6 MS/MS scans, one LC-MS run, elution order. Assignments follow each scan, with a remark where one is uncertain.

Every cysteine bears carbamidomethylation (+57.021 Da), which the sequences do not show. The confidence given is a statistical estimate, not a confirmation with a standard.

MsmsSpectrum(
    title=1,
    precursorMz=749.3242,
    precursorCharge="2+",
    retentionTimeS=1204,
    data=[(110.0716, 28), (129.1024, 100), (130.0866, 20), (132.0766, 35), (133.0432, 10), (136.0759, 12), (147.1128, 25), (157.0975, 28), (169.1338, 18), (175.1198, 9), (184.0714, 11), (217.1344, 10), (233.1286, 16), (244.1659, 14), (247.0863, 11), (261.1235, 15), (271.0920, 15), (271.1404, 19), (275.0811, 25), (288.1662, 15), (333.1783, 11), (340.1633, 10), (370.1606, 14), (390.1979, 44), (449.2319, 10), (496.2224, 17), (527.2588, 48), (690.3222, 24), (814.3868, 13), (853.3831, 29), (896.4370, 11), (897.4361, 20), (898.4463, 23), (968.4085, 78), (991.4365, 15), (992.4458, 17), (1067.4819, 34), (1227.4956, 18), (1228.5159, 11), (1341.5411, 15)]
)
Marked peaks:
- 147.1128: y1 +K
- 333.1783: y3 +GE
- 390.1979: y4 +G
- 527.2588: y5 +H
- 690.3222: y6 +Y
- 853.3831: y7 +Y
- 968.4085: y8 +D
- 1067.4819: y9 +V
- 1227.4956: y10 +C
- 1341.5411: y11 +N
- 157.0975: b2 +GV
- 271.1404: b3 +N
- 130.0866: y1-NH3
- 129.1024: a2
- 247.0863: int. NC-CO
- 275.0811: int. NC
- 110.0716: immonium H
- 133.0432: immonium C(cam)
- 136.0759: immonium Y
Putative peptide: GVNCVDYYHGGEK 99%

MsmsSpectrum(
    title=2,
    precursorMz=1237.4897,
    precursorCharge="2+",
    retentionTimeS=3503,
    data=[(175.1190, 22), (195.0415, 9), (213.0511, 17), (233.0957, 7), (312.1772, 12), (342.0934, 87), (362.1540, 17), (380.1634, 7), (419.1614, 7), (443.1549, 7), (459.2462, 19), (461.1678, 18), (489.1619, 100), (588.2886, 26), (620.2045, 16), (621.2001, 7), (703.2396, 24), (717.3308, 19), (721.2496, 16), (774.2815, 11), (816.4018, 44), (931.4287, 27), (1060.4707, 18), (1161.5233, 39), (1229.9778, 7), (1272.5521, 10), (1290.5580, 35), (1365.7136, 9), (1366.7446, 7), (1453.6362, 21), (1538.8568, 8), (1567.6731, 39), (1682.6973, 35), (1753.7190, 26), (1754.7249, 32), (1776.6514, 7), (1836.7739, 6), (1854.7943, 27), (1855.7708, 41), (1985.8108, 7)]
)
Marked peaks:
- 175.1190: y1 +R
- 312.1772: y2 +H
- 459.2462: y3 +F
- 588.2886: y4 +E
- 717.3308: y5 +E
- 816.4018: y6 +V
- 931.4287: y7 +D
- 1060.4707: y8 +E
- 1161.5233: y9 +T
- 1290.5580: y10 +E
- 1453.6362: y11 +Y
- 1567.6731: y12 +N
- 1682.6973: y13 +D
- 1753.7190: y14 +A
- 1854.7943: y15 +T
- 1985.8108: y16 +M
- 213.0511: b2 +DN[-17.0265]
- 342.0934: b3 +E
- 489.1619: b4 +F
- 620.2045: b5 +M
- 721.2496: b6 +T
- 1272.5521: y10-H2O
- 1836.7739: y15-H2O
- 195.0415: b2-H2O
- 703.2396: b6-H2O
- 774.2815: b7-H2O
- 461.1678: a4
- 233.0957: int. MT
- 362.1540: int. FMT-H2O
- 380.1634: int. FMT
- 419.1614: int. MTAD
- 1754.7249: y14 iso1
Putative peptide: DN[-17.0265]EFMTADNYETEDVEEFHR 75%

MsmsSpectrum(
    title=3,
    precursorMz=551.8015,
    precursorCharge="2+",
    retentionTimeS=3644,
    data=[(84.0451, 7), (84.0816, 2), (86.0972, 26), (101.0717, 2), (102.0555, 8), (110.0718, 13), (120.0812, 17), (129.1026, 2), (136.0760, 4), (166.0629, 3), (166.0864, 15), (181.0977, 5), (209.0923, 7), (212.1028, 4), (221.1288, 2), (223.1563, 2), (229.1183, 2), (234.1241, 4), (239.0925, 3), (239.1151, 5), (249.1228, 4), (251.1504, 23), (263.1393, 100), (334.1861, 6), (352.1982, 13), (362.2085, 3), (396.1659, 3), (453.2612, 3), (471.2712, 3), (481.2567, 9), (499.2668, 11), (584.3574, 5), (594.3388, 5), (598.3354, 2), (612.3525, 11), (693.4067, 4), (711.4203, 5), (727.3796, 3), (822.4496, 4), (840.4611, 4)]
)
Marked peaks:
- 166.0864: y1 +F
- 263.1393: y2 +P
- 251.1504: b2 +LH
- 352.1982: b3 +T
- 499.2668: b4 +F
- 612.3525: b5 +I
- 711.4203: b6 +V
- 840.4611: b7 +E
- 334.1861: b3-H2O
- 481.2567: b4-H2O
- 594.3388: b5-H2O
- 693.4067: b6-H2O
- 822.4496: b7-H2O
- 223.1563: a2
- 471.2712: a4
- 584.3574: a5
- 221.1288: int. TF-CO
- 229.1183: int. VE
- 239.1151: int. HT
- 249.1228: int. TF
- 362.2085: int. TFI
- 84.0451: immonium E-H2O
- 86.0972: immonium L/I
- 102.0555: immonium E
- 110.0718: immonium H
- 120.0812: immonium F
Putative peptide: LHTFIVEPF 99%
Termini: one end was not made by the enzyme

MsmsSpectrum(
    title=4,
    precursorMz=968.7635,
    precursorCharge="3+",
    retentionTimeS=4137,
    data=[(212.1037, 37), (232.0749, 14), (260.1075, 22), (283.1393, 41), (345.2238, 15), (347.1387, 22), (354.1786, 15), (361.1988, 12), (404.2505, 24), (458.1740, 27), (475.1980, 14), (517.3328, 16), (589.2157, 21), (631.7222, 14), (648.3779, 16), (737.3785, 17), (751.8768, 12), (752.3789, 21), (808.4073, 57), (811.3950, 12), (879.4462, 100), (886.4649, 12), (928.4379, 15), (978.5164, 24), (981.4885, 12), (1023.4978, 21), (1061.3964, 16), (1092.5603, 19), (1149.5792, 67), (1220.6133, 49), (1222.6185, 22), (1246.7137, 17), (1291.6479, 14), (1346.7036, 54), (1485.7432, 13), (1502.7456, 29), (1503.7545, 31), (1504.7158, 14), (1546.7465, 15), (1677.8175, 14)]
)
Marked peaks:
- 404.2505: y4
- 517.3328: y5 +L
- 648.3779: y6 +M
- 808.4073: y7 +C
- 879.4462: y8 +A
- 978.5164: y9 +V
- 1092.5603: y10 +N
- 1149.5792: y11 +G
- 1220.6133: y12 +A
- 1291.6479: y13 +A
- 1502.7456: y15 +PN
- 751.8768: y15(2+)
- 347.1387: b3 +QSM
- 475.1980: b4 +Q
- 458.1740: b4-NH3
- 589.2157: b5-NH3
- 212.1037: int. PN
- 232.0749: int. AC
- 260.1075: int. MQ
- 283.1393: int. PNA
- 354.1786: int. PNAA
- 752.3789: y15(2+) iso1
- 1503.7545: y15 iso1
Putative peptide: QSMQMMNGTSMSSPNAAGNVACMLSGLK as its M+1 isotope 85%; QSMQMMN[+0.9840]GTSMSSPNAAGNVACMLSGLK 5%
The extra dalton could be deamidation or an isotope peak.

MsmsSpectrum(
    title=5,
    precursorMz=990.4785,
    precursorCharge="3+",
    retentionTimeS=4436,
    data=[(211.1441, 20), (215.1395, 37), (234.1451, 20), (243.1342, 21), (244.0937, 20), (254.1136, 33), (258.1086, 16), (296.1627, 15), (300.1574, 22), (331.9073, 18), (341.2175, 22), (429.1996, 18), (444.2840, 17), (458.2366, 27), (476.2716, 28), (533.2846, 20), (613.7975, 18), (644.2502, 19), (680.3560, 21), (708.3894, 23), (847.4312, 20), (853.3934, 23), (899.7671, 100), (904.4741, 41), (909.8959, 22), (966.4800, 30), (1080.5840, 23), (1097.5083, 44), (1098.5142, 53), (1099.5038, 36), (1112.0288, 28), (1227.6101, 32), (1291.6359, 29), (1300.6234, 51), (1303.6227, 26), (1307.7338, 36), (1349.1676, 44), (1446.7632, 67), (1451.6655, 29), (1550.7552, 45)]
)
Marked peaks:
- 234.1451: y2 +SK
- 476.2716: y4 +EL
- 1227.6101: y11
- 909.8959: y16(2+)
- 1300.6234: y23(2+)
- 1349.1676: y24(2+) +P
- 899.7671: y24(3+)
- 680.3560: b7
- 1291.6359: y23-H2O(2+)
- 254.1136: b3-H2O
- 296.1627: int. PPT
Putative peptide: SPSPPTITLQQDEMSESADHLLDELSK as its M+1 isotope 90%

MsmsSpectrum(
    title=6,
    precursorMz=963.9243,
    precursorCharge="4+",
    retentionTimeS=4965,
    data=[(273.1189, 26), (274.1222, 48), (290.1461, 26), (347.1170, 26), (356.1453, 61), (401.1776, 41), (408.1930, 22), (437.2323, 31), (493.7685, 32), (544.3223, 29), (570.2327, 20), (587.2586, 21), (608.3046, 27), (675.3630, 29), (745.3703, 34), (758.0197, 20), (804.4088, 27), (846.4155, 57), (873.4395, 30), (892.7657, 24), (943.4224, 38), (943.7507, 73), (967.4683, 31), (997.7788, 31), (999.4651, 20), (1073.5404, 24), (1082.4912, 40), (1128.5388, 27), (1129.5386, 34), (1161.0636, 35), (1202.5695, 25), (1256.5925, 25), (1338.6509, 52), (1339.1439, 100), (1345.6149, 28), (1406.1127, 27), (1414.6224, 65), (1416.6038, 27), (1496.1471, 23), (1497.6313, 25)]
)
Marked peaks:
- 408.1930: y3 +CTK
- 608.3046: y5 +SL
- 745.3703: y6 +H
- 846.4155: y7 +T
- 1073.5404: y9 +NI
- 1202.5695: y10 +E
- 1414.6224: y23(2+)
- 943.4224: y23(3+)
- 1496.1471: y24(2+) +Y
- 997.7788: y24(3+)
- 273.1189: b3 +TGN
- 401.1776: b4 +Q
- 587.2586: b5 +W
- 1406.1127: y23-NH3(2+)
- 570.2327: b5-NH3
- 943.7507: y23(3+) iso1
Putative peptide: TGNQWCIYPTYDYTHCLCDSIENITHSLCTK as its M+2 isotope 90%

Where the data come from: Digestion enzyme: trypsin. Fragmented using HCD.